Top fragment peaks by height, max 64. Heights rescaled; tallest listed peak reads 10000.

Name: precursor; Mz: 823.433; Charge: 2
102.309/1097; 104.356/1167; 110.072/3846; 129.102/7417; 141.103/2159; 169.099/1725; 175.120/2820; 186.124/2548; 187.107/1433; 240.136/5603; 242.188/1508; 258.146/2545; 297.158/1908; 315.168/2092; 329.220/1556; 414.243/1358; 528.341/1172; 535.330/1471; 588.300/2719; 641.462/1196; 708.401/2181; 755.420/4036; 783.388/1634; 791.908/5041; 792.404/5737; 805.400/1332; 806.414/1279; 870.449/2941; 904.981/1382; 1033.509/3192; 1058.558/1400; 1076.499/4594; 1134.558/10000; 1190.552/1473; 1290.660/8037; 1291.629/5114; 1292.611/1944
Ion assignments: 588.300 (y6), 1076.499 (y10), 1190.552 (y11), 242.188 (b2), 1058.558 (b9), 129.102 (y1-18)
Match: KLITNPDEFPDGATK
Confidence in the match: 90%
Molecular formula: C73H116N18O25
Theoretical neutral mass: 1644.8359 Da
Cleavages seen: 4 of 14
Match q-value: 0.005
Protein: Translation factor GUF1, mitochondrial (GUF1, P46943)
Protein positions: 427-441
Species: Saccharomyces cerevisiae
Measured neutral mass: 1644.851 Da

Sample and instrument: Sample from Saccharomyces cerevisiae. Recorded for this sample: material: mitochondria; genotype: fmp40 deletion; method: Orbitrap Exploris 480, DDA positive mode. Proteins were subjected to digestion with trypsin. The fragmentation method was HCD.